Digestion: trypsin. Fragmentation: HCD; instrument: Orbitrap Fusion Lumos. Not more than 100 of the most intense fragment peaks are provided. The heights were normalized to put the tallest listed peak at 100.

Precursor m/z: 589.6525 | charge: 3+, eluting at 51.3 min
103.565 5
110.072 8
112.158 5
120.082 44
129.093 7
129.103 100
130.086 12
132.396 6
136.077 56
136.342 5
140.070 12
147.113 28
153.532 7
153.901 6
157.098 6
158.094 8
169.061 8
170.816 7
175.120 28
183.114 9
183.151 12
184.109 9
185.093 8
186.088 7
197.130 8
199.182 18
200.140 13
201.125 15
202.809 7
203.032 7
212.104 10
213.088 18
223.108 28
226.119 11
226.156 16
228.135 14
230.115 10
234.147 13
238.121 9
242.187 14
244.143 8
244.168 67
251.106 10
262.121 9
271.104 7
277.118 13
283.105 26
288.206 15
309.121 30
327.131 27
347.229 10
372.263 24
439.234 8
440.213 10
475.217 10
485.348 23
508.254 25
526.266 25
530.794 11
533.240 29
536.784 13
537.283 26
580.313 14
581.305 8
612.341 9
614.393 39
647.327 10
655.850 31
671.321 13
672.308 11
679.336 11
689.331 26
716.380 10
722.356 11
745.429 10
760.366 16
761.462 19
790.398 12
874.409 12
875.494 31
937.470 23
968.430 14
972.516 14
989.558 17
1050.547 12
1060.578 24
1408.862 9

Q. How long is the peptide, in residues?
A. A total of 15 residues.

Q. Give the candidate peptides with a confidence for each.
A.
1. QTNLSYANNFEIKPK (good, 90%)

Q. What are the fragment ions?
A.
- 147.113: y1
- 244.168: y2
- 372.263: y3
- 485.348: y4
- 614.393: y5
- 761.462: y6
- 875.494: y7
- 989.558: y8
- 1060.578: y9
- 530.794: y9²⁺
- 655.850: y11²⁺
- 230.115: b2
- 129.103: y1-H2O
- 130.086: y1-NH3
- 226.156: y2-H2O
- 972.516: y8-NH3
- 647.327: y11-NH3²⁺
- 212.104: b2-H2O
- 213.088: b2-NH3
- 327.131: b3-NH3
- 439.234: b4-H2O
- 440.213: b4-NH3
- 526.266: b5-H2O
- 689.331: b6-H2O
- 760.366: b7-H2O
- 874.409: b8-H2O
- 158.094: AN-CO internal
- 183.114: LS-H2O internal
- 186.088: AN internal
- 200.140: NL-CO internal
- 201.125: LS internal
- 223.108: SY-CO internal
- 228.135: NL internal
- 242.187: IK internal
- 251.106: SY internal
- 262.121: NF internal
- 277.118: FE internal
- 120.082: Imm-F
- 136.077: Imm-Y

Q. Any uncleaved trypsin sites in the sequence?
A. No missed cleavages.

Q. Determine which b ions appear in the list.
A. b2.

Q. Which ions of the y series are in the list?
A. y1, y2, y3, y4, y5, y6, y7, y8, y9 and y11.